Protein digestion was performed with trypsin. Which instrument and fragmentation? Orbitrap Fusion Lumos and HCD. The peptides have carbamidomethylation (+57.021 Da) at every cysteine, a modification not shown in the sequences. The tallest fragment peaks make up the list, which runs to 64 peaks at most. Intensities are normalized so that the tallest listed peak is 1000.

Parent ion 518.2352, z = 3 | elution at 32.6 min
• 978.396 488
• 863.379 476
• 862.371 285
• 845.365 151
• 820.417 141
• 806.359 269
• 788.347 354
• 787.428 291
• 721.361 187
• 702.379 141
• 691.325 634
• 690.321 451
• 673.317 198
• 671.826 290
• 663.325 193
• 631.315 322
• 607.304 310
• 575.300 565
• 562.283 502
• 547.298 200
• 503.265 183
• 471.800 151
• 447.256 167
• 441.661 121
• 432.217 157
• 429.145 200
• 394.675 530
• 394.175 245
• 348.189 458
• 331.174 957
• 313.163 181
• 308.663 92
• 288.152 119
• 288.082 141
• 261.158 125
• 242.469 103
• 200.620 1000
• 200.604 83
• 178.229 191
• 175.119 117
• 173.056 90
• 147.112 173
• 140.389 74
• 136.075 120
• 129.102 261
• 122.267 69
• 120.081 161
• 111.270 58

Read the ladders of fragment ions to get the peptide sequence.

The neutral mass of the precursor (m/z 518.2352, 3+) is 1551.684 Da.

Start at 19.018 (water plus a proton) and follow the y series from the C-terminus:
y1 147.112: +128.094 = K
y2 261.158: +114.046 = N
y3 348.189: +87.031 = S
y4 447.256: +99.067 = V
y5 562.283: +115.027 = D
y6 691.325: +129.042 = E
y7 806.359: +115.034 = D
y8 863.379: +57.020 = G
y9 978.396: +115.017 = D
Going from the last y ion to the whole peptide (MH+): 574.30 = residues left unassigned

Here is the b series, read from the N-terminus and starting from a proton (1.007):
b(n) 331.174: +330.167 = residues left unassigned
b(n) 575.300: +244.126 = a gap that fits F + P, or L/I + M (order open)
b(n) 690.321: +115.021 = D
b(n) 862.371: +172.050 = a gap that fits D + G (order open)

Sequence with mass gaps: (330.167 Da)(244.126 Da)DGDEDVSNK.

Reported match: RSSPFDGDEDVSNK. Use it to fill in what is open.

- RSS: calculated 330.165, observed 330.167
- PF: calculated 244.121, observed 244.126
Peptide mass: 1551.680 Da (calculated).

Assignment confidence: very high, 99%
Explained peaks: 120.081 = Imm-F, 129.102 = y1-H2O, 147.112 = y1, 173.056 = DG internal, 261.158 = y2, 288.082 = DGD internal, 288.152 = b5 2+, 313.163 = b3-H2O, 331.174 = b3, 348.189 = y3, 394.675 = y7-H2O 2+, 447.256 = y4, 547.298 = a5, 562.283 = y5, 575.300 = b5, 673.317 = y6-H2O, 690.321 = b6, 691.325 = y6, 788.347 = y7-H2O, 806.359 = y7, 845.365 = y8-H2O, 862.371 = b8, 863.379 = y8, 978.396 = y9